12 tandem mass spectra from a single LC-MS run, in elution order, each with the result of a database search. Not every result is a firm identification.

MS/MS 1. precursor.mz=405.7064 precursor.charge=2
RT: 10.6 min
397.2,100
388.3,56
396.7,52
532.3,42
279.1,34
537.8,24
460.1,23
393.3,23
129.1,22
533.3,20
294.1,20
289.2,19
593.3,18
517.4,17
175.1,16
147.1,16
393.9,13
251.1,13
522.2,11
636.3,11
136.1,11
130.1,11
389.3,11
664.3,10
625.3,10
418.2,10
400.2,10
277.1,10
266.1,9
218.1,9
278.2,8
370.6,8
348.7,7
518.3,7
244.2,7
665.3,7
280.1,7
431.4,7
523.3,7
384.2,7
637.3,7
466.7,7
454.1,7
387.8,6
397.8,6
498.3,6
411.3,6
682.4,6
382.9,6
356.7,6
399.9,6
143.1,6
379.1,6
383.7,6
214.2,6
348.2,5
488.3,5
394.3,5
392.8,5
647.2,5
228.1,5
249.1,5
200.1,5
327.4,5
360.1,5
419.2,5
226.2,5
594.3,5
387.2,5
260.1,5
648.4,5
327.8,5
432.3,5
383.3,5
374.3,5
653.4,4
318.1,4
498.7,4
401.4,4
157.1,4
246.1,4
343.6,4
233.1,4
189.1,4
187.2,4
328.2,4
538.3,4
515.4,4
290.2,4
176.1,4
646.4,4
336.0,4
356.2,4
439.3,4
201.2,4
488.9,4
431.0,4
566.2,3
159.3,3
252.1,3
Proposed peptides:
1) (fo)-AGHVEAAK [highly likely]
Modified residues: formylation on the N-terminus; Matched intensity: 32%; Bonds covered: 6 of 7; Taxon: Prymnesium parvum
What each peak is: 129.1 a2 or y1-H2O, 147.1 y1, 157.1 b2, 218.1 y2, 266.1 a3, 289.2 y3, 294.1 b3, 393.3 b4, 397.2 precursor-H2O++, 400.2 y4-H2O, 418.2 y4, 517.4 y5, 518.3 y5 13C, 522.2 b5, 593.3 b6, 594.3 b6 13C, 636.3 a7 or y6-H2O, 646.4 b7-H2O, 664.3 b7

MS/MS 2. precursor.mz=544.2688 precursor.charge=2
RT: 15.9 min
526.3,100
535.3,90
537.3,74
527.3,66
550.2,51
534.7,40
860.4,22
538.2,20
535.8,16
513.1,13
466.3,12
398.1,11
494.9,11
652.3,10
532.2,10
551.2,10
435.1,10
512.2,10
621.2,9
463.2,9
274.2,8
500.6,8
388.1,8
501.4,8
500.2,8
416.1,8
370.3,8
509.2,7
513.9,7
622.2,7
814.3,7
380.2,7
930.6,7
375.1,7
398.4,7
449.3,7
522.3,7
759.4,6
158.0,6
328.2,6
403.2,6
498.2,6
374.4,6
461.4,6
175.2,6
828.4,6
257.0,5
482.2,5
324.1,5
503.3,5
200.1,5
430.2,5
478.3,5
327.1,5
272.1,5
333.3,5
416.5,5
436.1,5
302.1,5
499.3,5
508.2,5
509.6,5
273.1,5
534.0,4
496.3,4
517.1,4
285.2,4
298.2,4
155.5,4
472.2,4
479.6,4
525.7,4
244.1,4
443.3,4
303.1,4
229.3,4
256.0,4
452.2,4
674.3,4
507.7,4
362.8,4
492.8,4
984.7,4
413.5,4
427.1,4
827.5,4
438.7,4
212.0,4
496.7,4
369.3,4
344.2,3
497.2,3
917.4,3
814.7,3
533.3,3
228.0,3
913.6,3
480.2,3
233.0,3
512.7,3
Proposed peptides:
1) RYDDAPPPR as its M+1 isotope [almost certain]
Modified residues: none; Matched intensity: 28%; Bonds covered: 6 of 8; Taxon: Prymnesium parvum
What each peak is: 175.2 y1, 272.1 y2, 302.1 b2-H2O, 369.3 y3, 435.1 b3, 449.3 y4-NH3, 466.3 y4, 532.2 b4-H2O, 533.3 b4-H2O 13C, 534.7 precursor-H2O++, 537.3 y5, 538.2 y5 13C, 550.2 b4, 551.2 b4 13C, 621.2 b5, 652.3 y6

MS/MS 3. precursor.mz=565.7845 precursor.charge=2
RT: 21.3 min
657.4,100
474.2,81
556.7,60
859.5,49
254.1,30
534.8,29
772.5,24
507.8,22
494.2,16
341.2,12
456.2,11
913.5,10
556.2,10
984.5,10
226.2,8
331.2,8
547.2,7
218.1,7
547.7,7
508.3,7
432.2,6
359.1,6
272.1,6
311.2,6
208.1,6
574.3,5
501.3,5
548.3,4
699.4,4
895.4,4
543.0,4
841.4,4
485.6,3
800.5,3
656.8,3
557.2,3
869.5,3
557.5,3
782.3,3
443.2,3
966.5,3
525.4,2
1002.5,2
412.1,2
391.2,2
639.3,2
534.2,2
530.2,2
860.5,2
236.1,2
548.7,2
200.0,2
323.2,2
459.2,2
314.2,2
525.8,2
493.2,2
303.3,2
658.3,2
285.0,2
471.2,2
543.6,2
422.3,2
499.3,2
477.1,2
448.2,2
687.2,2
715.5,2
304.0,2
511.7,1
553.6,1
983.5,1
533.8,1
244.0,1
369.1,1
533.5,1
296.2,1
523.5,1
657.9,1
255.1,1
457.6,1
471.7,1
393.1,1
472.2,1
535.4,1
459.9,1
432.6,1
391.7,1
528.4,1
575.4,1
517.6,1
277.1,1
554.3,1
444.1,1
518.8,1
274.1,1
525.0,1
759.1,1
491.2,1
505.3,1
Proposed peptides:
1) (fo)-DKSDPQTIAK [highly likely]
Modified residues: formylation on the N-terminus; Matched intensity: 66%; Bonds covered: 8 of 9; Taxon: Prymnesium parvum
What each peak is: 218.1 y2, 254.1 b2-H2O, 272.1 b2, 341.2 b3-H2O, 359.1 b3, 432.2 y4, 456.2 b4-H2O, 474.2 b4, 494.2 y9++, 556.7 precursor-H2O++, 639.3 y6-H2O, 657.4 y6, 699.4 b6, 772.5 y7, 782.3 b7-H2O, 800.5 b7, 841.4 y8-H2O, 859.5 y8, 860.5 y8 13C, 895.4 b8-H2O, 913.5 b8, 966.5 b9-H2O, 984.5 b9

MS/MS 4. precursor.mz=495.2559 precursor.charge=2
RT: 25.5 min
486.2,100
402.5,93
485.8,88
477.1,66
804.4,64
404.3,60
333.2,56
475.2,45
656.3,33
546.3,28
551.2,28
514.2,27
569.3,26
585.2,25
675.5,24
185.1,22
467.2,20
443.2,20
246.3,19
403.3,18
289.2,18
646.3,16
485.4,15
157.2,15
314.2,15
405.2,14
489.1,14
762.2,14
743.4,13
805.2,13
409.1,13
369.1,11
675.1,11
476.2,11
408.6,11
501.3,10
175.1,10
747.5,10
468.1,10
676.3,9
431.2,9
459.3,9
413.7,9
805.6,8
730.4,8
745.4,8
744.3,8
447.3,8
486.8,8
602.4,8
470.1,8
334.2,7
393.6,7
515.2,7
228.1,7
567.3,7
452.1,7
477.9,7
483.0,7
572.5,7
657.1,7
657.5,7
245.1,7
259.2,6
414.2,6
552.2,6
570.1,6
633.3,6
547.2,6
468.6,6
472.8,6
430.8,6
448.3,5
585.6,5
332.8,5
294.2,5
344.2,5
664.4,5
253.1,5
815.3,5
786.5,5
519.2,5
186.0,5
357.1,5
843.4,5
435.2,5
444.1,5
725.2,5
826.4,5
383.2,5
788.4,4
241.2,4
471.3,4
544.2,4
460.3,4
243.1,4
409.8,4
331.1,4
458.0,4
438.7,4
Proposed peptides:
1) ALEEAAASAR as its M+1 isotope [almost certain]
Modified residues: none; Matched intensity: 44%; Bonds covered: 9 of 9; Taxon: Prymnesium parvum
What each peak is: 157.2 a2, 175.1 y1, 185.1 b2, 246.3 y2, 314.2 b3, 333.2 y3, 404.3 y4, 405.2 y4 13C, 443.2 b4, 444.1 b4 13C, 459.3 y9++, 475.2 y5, 476.2 y5 13C, 485.8 precursor-H2O++, 514.2 b5, 515.2 b5 13C, 546.3 y6, 547.2 y6 13C, 567.3 b6-H2O, 585.2 b6, 656.3 b7, 657.1 b7 13C, 675.5 y7, 676.3 y7 13C, 743.4 b8, 744.3 b8 13C, 804.4 y8

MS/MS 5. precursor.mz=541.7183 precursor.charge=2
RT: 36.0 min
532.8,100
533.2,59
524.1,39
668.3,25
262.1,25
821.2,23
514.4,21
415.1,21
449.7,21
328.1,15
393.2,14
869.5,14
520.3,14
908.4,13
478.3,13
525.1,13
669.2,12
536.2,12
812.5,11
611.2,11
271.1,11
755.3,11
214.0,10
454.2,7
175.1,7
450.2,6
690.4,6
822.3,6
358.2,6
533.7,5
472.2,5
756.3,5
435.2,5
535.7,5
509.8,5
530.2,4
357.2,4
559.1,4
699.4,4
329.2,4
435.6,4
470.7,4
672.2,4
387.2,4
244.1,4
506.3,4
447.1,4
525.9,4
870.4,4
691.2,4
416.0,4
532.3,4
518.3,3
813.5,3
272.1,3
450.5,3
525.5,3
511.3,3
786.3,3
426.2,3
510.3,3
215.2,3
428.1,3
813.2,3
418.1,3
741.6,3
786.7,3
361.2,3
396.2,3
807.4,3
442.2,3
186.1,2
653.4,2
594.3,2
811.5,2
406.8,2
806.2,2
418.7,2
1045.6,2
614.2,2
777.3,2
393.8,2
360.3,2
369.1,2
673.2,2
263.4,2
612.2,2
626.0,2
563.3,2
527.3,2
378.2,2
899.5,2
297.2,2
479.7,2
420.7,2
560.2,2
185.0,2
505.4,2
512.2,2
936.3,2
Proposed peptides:
1) (fo)-GGAGGSGSMMSR [highly likely]
Modified residues: formylation on the N-terminus; Matched intensity: 56%; Bonds covered: 9 of 11; Taxon: Prymnesium parvum
What each peak is: 175.1 y1, 186.1 a3, 214.0 b3, 244.1 y2-H2O, 262.1 y2, 271.1 b4, 328.1 b5, 393.2 y3, 415.1 b6, 416.0 b6 13C, 454.2 b7-H2O, 472.2 b7, 524.1 y4, 525.1 y4 13C, 532.8 precursor-H2O++, 559.1 b8, 560.2 b8 13C, 611.2 y5, 612.2 y5 13C, 668.3 y6, 669.2 y6 13C, 672.2 b9-H2O, 673.2 b9-H2O 13C, 755.3 y7, 756.3 y7 13C, 812.5 y8, 821.2 b10, 822.3 b10 13C, 869.5 y9, 870.4 y9 13C, 908.4 b11

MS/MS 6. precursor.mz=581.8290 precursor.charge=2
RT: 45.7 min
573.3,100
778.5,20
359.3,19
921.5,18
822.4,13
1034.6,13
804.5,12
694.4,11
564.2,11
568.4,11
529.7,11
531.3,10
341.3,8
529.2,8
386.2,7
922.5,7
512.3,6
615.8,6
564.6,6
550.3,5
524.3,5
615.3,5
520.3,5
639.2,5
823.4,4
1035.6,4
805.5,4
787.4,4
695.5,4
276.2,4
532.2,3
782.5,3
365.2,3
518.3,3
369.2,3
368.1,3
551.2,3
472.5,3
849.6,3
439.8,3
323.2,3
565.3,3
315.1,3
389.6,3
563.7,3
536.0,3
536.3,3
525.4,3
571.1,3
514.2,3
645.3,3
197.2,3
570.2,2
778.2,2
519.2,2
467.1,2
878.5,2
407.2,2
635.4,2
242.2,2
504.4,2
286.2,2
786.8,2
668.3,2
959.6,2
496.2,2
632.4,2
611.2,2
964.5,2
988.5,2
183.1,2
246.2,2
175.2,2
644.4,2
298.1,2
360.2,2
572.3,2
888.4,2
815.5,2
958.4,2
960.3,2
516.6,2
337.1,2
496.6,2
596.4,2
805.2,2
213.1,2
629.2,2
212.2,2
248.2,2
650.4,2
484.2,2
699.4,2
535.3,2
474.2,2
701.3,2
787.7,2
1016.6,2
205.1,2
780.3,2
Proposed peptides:
1) KLVQYGDLAR [almost certain]
Modified residues: none; Matched intensity: 49%; Bonds covered: 8 of 9; Taxon: Prymnesium parvum
What each peak is: 175.2 y1, 242.2 b2, 246.2 y2, 323.2 b3-H2O, 341.3 b3, 359.3 y3, 360.2 y3 13C, 531.3 y5, 532.2 y5 13C, 573.3 precursor-H2O++, 632.4 b5, 694.4 y6, 695.5 y6 13C, 787.4 b7-NH3, 804.5 b7, 822.4 y7, 823.4 y7 13C, 921.5 y8, 922.5 y8 13C, 988.5 b9, 1016.6 y9-H2O, 1034.6 y9, 1035.6 y9 13C

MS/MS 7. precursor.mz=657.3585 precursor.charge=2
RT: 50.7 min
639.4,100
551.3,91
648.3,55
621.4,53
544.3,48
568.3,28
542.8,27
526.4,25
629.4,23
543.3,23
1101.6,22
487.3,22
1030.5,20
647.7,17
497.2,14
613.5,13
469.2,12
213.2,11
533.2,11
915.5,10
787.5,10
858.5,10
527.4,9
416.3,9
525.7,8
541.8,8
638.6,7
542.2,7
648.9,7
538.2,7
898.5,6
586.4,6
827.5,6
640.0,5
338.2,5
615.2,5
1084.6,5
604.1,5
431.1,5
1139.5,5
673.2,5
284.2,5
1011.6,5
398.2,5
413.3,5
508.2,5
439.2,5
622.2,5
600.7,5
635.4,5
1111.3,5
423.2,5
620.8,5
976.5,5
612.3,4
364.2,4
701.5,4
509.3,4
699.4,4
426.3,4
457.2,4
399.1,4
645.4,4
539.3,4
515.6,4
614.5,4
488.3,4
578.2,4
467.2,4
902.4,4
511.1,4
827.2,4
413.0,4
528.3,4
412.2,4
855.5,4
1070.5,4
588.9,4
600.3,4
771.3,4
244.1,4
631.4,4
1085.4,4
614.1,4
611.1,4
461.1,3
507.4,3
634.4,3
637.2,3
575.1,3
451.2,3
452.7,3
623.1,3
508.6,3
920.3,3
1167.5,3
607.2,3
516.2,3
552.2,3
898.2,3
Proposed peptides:
1) LVAN(deam)GANSVALQR [almost certain]
Modified residues: deamidation on N4; Matched intensity: 34%; Bonds covered: 9 of 12; Taxon: Prymnesium parvum
What each peak is: 213.2 b2, 284.2 b3, 416.3 y3, 439.2 b5-NH3, 469.2 y4-H2O, 487.3 y4, 488.3 y4 13C, 551.3 y11++, 568.3 y5-H2O, 586.4 y5, 648.3 precursor-H2O++, 787.5 y7, 827.5 b9, 858.5 y8, 915.5 y9, 1011.6 b11, 1030.5 y10, 1084.6 y11-NH3, 1085.4 y11-NH3 13C, 1101.6 y11

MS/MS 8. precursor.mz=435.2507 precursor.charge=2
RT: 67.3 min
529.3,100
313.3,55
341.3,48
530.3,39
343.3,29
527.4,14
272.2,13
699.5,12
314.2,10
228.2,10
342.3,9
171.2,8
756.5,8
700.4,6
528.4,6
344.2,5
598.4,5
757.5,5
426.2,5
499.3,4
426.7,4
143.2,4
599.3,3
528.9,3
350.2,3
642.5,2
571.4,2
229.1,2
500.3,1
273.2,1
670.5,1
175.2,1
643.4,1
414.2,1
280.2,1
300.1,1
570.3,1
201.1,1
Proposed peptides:
1) LGGIWAPR [almost certain]
Modified residues: none; Matched intensity: 77%; Bonds covered: 7 of 7; Taxon: Prymnesium parvum
What each peak is: 143.2 a2, 171.2 b2, 175.2 y1, 228.2 b3, 272.2 y2, 341.3 b4, 343.3 y3, 350.2 y6++, 426.2 precursor-H2O++, 499.3 a5, 527.4 b5, 528.4 b5 13C, 529.3 y4, 530.3 y4 13C, 598.4 b6, 599.3 b6 13C, 642.5 y5, 643.4 y5 13C, 699.5 y6, 700.4 y6 13C, 756.5 y7, 757.5 y7 13C

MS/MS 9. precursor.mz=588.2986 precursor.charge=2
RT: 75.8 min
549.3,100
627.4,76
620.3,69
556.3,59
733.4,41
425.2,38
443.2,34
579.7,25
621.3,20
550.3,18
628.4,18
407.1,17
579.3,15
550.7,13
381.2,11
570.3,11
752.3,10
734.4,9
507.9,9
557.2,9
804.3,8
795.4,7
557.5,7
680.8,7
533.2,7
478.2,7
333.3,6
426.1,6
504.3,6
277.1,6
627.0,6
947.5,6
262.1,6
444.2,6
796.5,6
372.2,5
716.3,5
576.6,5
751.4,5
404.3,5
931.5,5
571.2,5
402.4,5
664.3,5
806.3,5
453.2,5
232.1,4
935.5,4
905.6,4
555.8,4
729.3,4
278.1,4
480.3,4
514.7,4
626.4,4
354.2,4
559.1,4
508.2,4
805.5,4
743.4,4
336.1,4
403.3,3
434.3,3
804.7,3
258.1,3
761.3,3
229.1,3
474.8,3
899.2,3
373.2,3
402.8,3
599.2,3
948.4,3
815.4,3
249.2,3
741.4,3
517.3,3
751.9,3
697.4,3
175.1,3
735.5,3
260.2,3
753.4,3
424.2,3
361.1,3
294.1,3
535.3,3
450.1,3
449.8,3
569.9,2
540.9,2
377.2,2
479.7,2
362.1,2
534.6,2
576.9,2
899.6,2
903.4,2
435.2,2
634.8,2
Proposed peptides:
1) (fo)-EITALAPASM(ox)K [highly likely]
Modified residues: formylation on the N-terminus and oxidation on M10; Matched intensity: 62%; Bonds covered: 7 of 10
What each peak is: 277.1 y2-NH3, 294.1 y2, 354.2 b3-H2O, 372.2 b3, 381.2 y3, 425.2 b4-H2O, 426.1 b4-H2O 13C, 443.2 b4, 444.2 b4 13C, 549.3 y5, 550.3 y5 13C, 556.3 b5, 557.2 b5 13C, 579.3 precursor-H2O++, 620.3 y6, 621.3 y6 13C, 627.4 b6, 628.4 b6 13C, 716.3 y7-NH3, 733.4 y7, 734.4 y7 13C, 795.4 b8, 804.3 y8, 905.6 y9

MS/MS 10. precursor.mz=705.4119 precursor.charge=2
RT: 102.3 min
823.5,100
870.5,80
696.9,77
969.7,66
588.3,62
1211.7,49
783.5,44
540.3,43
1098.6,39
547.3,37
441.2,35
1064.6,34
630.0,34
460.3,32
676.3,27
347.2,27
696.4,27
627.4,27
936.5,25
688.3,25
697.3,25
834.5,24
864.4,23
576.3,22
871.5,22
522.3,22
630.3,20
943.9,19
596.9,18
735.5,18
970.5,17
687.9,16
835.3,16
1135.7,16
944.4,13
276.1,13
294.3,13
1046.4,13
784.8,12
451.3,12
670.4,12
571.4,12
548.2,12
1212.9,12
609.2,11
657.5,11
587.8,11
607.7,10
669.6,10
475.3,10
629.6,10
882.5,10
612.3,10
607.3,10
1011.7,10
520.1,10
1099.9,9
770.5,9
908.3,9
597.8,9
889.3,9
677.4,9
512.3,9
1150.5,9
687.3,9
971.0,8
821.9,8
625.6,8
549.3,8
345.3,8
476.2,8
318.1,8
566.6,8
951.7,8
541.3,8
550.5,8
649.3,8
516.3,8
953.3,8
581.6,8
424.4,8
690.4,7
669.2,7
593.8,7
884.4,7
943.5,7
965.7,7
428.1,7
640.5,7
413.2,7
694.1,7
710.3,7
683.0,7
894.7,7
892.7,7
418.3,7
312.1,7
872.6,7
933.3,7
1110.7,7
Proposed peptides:
1) PTLEVSPLIEAIK [almost certain]
Modified residues: none; Matched intensity: 34%; Bonds covered: 6 of 12; Taxon: Prymnesium parvum
What each peak is: 294.3 b3-H2O, 312.1 b3, 413.2 a4, 441.2 b4, 460.3 y4, 512.3 a5, 522.3 b5-H2O, 540.3 b5, 541.3 b5 13C, 627.4 b6, 696.9 precursor-H2O++, 783.5 y7, 870.5 y8, 871.5 y8 13C, 969.7 y9, 970.5 y9 13C, 1098.6 y10, 1211.7 y11

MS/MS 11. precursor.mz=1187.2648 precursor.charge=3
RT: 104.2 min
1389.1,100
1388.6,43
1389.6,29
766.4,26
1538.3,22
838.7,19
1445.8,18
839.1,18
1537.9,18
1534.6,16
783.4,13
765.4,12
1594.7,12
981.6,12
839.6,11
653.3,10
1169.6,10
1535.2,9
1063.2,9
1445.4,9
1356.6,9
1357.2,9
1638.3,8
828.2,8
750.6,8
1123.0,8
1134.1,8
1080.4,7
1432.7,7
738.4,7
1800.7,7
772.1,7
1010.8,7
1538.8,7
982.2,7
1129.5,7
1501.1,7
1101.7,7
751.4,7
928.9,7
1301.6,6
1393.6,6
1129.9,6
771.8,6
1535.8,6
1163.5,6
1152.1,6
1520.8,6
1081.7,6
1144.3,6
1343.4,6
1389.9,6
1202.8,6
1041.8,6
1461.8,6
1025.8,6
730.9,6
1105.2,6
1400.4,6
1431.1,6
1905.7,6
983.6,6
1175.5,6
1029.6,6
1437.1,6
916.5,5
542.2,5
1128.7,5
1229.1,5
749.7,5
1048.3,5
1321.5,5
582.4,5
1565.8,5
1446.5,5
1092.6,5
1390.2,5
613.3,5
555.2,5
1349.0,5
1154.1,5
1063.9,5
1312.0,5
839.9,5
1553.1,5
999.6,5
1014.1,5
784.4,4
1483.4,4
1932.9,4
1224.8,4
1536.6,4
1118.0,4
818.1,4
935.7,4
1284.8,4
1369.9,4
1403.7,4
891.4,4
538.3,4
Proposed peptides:
1) GNISLGQLPM(ox)ETGGMGGSSLGGLGSFGASTAPAPLKPK as its M+1 isotope [about even]
2) GNISLGQLPMETGGM(ox)GGSSLGGLGSFGASTAPAPLKPK as its M+1 isotope [less likely]
The peaks do not settle the modification site.
Taxon: Prymnesium parvum
What each peak is (best match): 542.2 b6, 582.4 y5, 653.3 y6 or b7-NH3, 750.6 y7, 765.4 b8-H2O, 766.4 b8-NH3, 783.4 b8, 784.4 b8 13C, 1063.2 y34+++, 1284.8 y13, 1389.1 y30++, 1445.4 y31++, 1537.9 y33++ or b34++, 1594.7 y34++ or b35++, 1638.3 y35++

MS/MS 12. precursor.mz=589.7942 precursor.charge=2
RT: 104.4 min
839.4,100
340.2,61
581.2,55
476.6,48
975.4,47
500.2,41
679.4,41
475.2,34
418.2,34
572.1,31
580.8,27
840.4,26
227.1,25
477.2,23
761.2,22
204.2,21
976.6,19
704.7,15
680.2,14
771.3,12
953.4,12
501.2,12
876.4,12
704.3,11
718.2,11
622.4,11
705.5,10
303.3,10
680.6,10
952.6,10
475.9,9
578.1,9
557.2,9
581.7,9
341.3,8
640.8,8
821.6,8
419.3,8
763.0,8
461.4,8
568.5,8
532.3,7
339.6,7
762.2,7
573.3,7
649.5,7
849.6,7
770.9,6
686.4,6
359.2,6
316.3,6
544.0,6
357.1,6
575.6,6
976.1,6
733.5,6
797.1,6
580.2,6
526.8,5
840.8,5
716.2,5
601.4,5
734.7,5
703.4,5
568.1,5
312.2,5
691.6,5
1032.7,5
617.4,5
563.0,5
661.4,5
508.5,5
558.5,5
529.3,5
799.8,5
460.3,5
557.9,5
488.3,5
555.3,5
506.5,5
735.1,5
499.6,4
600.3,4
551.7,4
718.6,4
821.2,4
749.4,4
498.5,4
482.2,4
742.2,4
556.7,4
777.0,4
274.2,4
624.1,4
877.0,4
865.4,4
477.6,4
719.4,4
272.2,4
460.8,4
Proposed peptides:
1) (fo)-VVIC(cam)GFGDVGK [highly likely]
Modified residues: formylation on the N-terminus and carbamidomethylation on C4; Matched intensity: 56%; Bonds covered: 8 of 10
What each peak is: 204.2 y2, 227.1 b2, 303.3 y3, 312.2 a3, 340.2 b3, 418.2 y4, 419.3 y4 13C, 475.2 y5, 476.6 y9++, 482.2 b4-H2O, 500.2 b4, 501.2 b4 13C, 557.2 b5, 581.2 precursor-H2O++, 622.4 y6, 661.4 y7-H2O, 679.4 y7, 680.2 y7 13C, 686.4 b6-H2O, 704.3 b6, 761.2 b7, 762.2 b7 13C, 839.4 y8, 840.4 y8 13C, 876.4 b8, 975.4 b9

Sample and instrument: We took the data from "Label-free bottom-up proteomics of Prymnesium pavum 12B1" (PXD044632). Sample from Prymnesium parvum. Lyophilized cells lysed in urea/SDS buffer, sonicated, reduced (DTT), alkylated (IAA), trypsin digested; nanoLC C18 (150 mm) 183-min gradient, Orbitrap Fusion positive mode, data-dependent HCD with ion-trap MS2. Conditions of this sample: strain: 12B1; material: lyophilized cell pellet; extract: tryptic peptides (urea/SDS lysate). enzyme=trypsin. The fragmentation method was CID, and the measurements were made on Orbitrap Fusion. Low-resolution MS/MS; allow 0.5 m/z on fragment masses.